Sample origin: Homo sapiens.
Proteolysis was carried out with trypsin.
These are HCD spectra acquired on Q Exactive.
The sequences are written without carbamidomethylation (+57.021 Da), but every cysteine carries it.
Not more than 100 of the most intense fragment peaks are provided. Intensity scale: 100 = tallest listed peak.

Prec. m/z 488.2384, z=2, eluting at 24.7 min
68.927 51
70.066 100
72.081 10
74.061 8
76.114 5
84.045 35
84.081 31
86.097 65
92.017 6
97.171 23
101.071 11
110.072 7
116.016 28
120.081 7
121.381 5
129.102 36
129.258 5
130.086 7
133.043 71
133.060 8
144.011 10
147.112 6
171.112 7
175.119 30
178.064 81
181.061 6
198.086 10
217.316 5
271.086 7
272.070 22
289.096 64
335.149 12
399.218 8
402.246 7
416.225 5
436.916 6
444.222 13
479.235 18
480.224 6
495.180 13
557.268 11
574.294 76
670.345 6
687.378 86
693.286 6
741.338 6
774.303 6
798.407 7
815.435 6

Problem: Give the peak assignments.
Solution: 133.060 = y(1) +N, 402.246 = y(3) +RL, 574.294 = y(5) +GD, 687.378 = y(6) +L, 815.435 = y(7) +Q, 289.096 = b(2) +CQ, 557.268 = y(5)-NH3, 670.345 = y(6)-NH3, 798.407 = y(7)-NH3, 399.218 = y(7)-H2O^2, 271.086 = b(2)-H2O, 272.070 = b(2)-NH3, 133.043 = a(1), 479.235 = precursor-H2O^2, 171.112 = int(LG), 84.045 = imm Q-NH3, 86.097 = imm L/I, 101.071 = imm Q

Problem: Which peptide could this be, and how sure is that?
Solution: CQLGDRLN [99%]